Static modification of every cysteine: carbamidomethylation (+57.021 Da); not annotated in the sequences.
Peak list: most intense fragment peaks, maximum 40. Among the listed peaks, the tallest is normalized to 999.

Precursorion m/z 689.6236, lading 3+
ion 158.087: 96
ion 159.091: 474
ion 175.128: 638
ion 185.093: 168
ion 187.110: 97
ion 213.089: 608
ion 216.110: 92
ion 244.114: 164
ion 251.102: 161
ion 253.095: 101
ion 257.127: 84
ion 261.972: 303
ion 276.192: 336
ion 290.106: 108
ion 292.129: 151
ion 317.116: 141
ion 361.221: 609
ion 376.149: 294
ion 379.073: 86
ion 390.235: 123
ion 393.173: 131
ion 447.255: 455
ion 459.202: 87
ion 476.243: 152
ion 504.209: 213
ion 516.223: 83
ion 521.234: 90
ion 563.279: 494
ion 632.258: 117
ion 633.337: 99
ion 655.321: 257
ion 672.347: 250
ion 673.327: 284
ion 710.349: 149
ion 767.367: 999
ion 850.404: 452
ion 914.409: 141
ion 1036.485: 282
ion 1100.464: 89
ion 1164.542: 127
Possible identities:
#1 GDYPDYQQWM[Oxidation]GFSDSVR | 0.90
Modified residues: oxidation on M10 | Chemical formula: C91H123N23O31S | Precursor neutral mass: 2065.849 Da | Stretches of unproven order: G1-Q8, S15-R17
Fragment assignments:
159.09: imm. W
292.13: GFS internal
361.22: y3
376.15: DYP internal
476.24: y4
504.21: PDYQ internal
563.28: y5
710.35: y6
767.37: y7
850.40: y8-CH4SO
914.41: y8
1036.49: y9-CH4SO
1100.46: y9
1164.54: y10-CH4SO

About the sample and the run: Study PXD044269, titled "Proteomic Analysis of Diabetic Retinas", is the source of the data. Species: Mus musculus. Conditions of this sample: strain: C57BL/6J; material: retina; extract: global proteome (no glycan enrichment). The protease used was trypsin. Spectra from LTQ Orbitrap Velos.